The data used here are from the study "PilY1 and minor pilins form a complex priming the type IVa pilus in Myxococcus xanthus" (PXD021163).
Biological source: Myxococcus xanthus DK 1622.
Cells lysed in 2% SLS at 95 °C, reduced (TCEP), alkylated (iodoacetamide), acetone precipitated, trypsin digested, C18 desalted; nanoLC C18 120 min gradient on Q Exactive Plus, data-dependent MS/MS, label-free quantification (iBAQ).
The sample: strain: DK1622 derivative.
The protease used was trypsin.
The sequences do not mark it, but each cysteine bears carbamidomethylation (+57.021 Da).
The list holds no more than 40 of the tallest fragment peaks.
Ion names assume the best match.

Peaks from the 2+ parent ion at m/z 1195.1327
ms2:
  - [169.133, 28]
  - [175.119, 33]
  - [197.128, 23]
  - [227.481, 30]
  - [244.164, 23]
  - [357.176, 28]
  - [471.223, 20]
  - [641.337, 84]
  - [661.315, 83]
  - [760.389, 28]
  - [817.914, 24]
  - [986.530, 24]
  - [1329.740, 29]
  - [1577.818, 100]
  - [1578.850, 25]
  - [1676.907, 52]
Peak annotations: y(15) 1577.818, y(7) 661.315, y(16) 1676.907, y(13) 1329.740, y(8) 760.389, b(4) 357.176, y(2) 244.164
Assignment: IAGDVGAEVTFTEILLVGGSESPK
Match confidence: 90%
Lower-ranked matches: none found
Explained intensity: 54%
Bonds covered: 7 of 23
From protein: Large ribosomal subunit protein bL21 (rplU, Q1DC97)
Taxon: Myxococcus xanthus